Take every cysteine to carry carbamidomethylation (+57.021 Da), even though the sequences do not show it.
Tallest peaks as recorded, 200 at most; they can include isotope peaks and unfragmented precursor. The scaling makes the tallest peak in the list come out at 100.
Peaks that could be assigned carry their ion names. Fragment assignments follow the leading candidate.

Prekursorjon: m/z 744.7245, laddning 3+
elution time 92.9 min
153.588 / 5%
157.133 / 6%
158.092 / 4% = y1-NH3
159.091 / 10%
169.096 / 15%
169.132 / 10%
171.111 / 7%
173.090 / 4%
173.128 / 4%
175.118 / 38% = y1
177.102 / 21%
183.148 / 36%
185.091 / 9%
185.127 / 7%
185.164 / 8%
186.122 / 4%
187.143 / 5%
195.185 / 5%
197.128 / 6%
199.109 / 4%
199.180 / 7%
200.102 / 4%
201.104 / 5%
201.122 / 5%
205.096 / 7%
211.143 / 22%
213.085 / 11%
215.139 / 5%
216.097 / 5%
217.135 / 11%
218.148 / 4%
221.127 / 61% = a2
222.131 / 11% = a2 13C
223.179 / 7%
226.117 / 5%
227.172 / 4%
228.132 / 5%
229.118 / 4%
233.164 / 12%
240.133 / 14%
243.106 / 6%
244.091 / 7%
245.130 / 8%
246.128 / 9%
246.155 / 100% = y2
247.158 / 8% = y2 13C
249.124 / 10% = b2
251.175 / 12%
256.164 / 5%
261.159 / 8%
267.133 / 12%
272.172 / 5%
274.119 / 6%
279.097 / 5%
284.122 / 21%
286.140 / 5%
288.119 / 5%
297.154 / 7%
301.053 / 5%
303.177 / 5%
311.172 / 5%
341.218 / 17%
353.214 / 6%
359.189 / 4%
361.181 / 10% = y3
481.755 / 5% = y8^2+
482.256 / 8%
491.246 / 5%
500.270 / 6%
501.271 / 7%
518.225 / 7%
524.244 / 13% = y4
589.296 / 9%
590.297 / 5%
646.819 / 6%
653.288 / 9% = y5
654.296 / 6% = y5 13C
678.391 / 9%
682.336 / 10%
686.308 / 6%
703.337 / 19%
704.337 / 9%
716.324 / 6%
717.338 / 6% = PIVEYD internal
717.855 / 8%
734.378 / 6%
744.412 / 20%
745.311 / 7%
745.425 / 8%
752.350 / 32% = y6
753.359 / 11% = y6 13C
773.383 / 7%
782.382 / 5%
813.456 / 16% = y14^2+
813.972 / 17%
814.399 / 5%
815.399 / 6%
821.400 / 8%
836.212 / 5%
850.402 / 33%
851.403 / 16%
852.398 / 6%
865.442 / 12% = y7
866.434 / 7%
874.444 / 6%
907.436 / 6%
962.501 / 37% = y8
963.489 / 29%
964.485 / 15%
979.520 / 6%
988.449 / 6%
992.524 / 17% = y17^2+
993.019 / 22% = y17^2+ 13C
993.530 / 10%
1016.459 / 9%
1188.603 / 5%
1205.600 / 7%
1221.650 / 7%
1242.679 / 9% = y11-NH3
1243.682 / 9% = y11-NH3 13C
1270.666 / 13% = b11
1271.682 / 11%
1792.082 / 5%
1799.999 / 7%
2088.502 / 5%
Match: TFNEDLRPLLAPIVEYDAR
P(correct): 99%
Chemical formula: C101H158N26O31
Calculated monoisotopic mass: 2231.1586 Da
Precursor error: -3.1 ppm
From protein: Nucleotidyl transferase AbiEii/AbiGii toxin family protein (NITMOv2_3122, A0A0K2GEZ1)
Protein positions: 230-248
Taxon: Nitrospira moscoviensis
Residues the ladder does not order: T1-F2, N3-D5, L6-A11

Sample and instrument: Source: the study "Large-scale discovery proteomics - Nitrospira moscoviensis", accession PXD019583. In terms of species, the sample is from Nitrospira moscoviensis. The sample: run type: fraction series; strain: M-1; genome: NZ_CP011801.1; material: cells; medium: NOB mineral salts medium with nitrite; setting: membrane bioreactor, steady state; extract: soluble protein fraction, high pH reversed-phase fractionated; fraction: high pH fraction 6. The digesting enzyme was trypsin. Recorded on Q Exactive.